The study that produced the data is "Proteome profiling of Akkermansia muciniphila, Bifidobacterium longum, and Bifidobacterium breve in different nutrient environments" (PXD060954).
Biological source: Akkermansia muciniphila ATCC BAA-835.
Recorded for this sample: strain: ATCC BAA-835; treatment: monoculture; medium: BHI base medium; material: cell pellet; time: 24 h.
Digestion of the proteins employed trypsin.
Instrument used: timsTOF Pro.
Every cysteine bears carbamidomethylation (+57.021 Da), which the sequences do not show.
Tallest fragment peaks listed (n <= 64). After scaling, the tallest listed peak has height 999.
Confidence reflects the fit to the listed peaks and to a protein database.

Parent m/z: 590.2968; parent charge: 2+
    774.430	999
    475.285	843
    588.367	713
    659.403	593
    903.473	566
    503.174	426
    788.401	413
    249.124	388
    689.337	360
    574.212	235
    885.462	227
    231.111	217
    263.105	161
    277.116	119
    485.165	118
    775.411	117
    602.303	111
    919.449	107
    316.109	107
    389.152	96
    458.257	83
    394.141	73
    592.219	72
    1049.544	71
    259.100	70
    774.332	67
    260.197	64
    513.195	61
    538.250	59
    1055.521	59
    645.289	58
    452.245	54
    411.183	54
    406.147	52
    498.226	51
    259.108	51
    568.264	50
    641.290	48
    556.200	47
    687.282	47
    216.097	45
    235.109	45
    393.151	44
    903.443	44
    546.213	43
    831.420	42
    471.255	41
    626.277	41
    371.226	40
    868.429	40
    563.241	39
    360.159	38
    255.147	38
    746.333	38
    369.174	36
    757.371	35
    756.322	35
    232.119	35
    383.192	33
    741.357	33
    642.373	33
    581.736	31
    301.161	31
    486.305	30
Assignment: EFEDALSQLK (99%)
Modified residues: none; Molecular formula: C52H82N12O19; Theoretical neutral mass: 1178.5819 Da; Matched intensity: 62%; Bond coverage: 6 of 9
Matched peaks: y7 774.430; y4 475.285; y5 588.367; y6 659.403; y8 903.473; b4-H2O 503.174; a2 249.124; b5-H2O 574.212; y8-H2O 885.462; b2 277.116; y4-NH3 458.257; b5 592.219; b7-H2O 774.332; y2 260.197; y8++ 452.245; b2-H2O 259.108; internal SQ 216.097; y3-NH3 371.226; y6-NH3 642.373
Probable co-eluting peptide: DFMVSMQAPR (2+, m/z 591.27): b3 394.141; y5 602.303; y6 689.337; y7 788.401; y8 919.449